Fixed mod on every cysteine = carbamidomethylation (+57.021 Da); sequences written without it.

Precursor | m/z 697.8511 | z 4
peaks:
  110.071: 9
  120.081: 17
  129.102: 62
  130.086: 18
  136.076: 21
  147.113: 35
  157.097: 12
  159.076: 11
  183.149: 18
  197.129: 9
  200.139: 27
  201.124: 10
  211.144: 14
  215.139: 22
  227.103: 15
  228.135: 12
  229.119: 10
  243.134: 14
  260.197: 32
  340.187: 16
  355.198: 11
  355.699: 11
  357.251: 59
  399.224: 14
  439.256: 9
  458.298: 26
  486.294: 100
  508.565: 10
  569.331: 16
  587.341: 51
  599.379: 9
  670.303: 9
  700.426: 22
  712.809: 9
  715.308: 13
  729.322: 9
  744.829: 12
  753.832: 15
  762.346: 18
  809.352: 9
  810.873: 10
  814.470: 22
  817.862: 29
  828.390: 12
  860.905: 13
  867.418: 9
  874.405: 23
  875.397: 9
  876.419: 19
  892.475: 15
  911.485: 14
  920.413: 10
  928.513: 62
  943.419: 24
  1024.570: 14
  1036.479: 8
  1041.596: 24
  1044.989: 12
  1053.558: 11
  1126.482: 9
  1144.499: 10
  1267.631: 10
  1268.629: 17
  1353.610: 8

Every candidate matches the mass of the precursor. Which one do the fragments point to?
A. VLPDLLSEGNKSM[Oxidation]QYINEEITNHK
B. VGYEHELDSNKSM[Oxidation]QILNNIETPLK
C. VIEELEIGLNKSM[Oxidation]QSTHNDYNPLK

Option B, VGYEHELDSNKSM[Oxidation]QILNNIETPLK.

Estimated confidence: confident, 99%
Peak identities: 110.07: Imm-H, 129.10: a2, 130.09: y1-NH3, 136.08: Imm-Y, 147.11: y1, 157.10: b2, 183.15: internal-PL-CO, 200.14: internal-LN-CO, 201.12: internal-LD-CO, 211.14: internal-PL, 215.14: internal-EL-CO, 228.14: internal-LN, 229.12: internal-LD, 243.13: internal-EL, 260.20: y2, 357.25: y3, 399.22: y7-NH3^2+, 458.30: y4, 569.33: y5-H2O, 587.34: y5, 700.43: y6, 715.31: b6, 744.83: b13-H2O^2+, 753.83: b13^2+, 809.35: b14-NH3^2+, 814.47: y7, 817.86: b14^2+, 828.39: b7, 874.41: b15^2+, 911.49: y8-NH3, 928.51: y8, 943.42: b8, 1024.57: y9-NH3, 1036.48: b18-NH3^2+, 1041.60: y9, 1044.99: b18^2+, 1126.48: b10-H2O, 1144.50: b10